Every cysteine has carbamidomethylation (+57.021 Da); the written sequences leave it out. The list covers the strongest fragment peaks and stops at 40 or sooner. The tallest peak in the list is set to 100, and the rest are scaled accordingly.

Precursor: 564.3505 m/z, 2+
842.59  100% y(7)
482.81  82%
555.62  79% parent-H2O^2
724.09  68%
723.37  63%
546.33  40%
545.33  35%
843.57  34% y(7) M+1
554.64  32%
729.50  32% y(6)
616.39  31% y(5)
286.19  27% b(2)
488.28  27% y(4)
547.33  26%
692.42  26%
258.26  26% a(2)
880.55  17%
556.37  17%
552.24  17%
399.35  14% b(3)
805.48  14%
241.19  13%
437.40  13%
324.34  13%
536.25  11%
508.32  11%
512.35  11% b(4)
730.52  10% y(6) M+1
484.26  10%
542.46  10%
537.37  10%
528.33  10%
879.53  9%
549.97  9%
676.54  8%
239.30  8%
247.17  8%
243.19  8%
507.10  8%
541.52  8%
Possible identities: {"WVLLQSLIR": "firm"}
Calculated monoisotopic mass: 1126.6863 Da
Mass error: +0.2 ppm
Matched intensity: 39%
Cleavages seen: 4 of 8
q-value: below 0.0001
Precursor neutral mass: 1126.686 Da
Order not shown by the fragments: W1-V2, S6-R9

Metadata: Species of origin: Magallana gigas. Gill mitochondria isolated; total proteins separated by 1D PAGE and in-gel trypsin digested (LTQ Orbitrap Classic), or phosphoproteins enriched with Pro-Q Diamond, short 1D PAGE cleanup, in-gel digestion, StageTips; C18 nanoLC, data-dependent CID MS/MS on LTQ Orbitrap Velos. Sample details: material: gill mitochondria; extract: phosphoprotein-enriched mitochondrial proteins. The digesting enzyme was trypsin. Fragment masses are of low resolution, good to about 0.5 m/z.